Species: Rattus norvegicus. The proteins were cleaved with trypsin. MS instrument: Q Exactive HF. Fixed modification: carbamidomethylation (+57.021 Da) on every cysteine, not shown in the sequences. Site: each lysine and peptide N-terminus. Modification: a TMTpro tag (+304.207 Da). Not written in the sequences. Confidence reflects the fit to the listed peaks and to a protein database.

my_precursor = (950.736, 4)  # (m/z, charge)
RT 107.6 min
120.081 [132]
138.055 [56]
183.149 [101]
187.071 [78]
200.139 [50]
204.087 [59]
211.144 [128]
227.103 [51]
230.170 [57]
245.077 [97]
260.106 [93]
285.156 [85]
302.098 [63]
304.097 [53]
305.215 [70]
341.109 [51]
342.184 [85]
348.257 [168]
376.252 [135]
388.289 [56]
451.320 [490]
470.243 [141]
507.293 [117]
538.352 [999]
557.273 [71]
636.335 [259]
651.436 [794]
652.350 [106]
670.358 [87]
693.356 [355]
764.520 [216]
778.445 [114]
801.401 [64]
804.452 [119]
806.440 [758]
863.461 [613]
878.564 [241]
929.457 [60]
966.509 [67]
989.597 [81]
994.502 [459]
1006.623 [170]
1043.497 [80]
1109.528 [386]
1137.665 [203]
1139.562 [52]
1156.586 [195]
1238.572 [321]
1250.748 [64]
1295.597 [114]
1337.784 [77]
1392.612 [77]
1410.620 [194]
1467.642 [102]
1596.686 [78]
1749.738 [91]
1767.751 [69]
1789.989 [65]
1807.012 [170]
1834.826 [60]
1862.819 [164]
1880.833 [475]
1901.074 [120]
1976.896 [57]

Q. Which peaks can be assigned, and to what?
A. y1 (451.320); y2 (538.352); y3 (651.436); y4 (764.520); y5 (878.564); y6 (1006.623); y7 (1137.665); y8 (1250.748); y9 (1337.784); y13 (1807.012); b1 (376.252); b2 (507.293); b3 (636.335); b4 (693.356); b5 (806.440); b6 (863.461); b7 (994.502); b8 (1109.528); b9 (1238.572); b10 (1295.597); b11 (1410.620); b12 (1467.642); b13 (1596.686); b15 (1767.751); b16 (1880.833); y6-NH3 (989.597); y13-NH3 (1789.989); b11-H2O (1392.612); b15-H2O (1749.738); b16-H2O (1862.819); b17-NH3 (1976.896); a1 (348.257); a5 (778.445); a7 (966.509); internal-LP-CO (183.149); internal-EG (187.071); internal-LP (211.144); internal-DE (245.077); internal-MQ (260.106); internal-GNI (285.156); internal-DEG (302.098); internal-GMD (304.097); internal-PIM (342.184); internal-PIMQ (470.243); internal-PIMQS (557.273); internal-PIMQSL (670.358); cleaved tag (305.215)

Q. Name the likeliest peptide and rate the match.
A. AMEGLGMDEGDGEGNILPIMQSLMQNLLSK (near certain, 99%)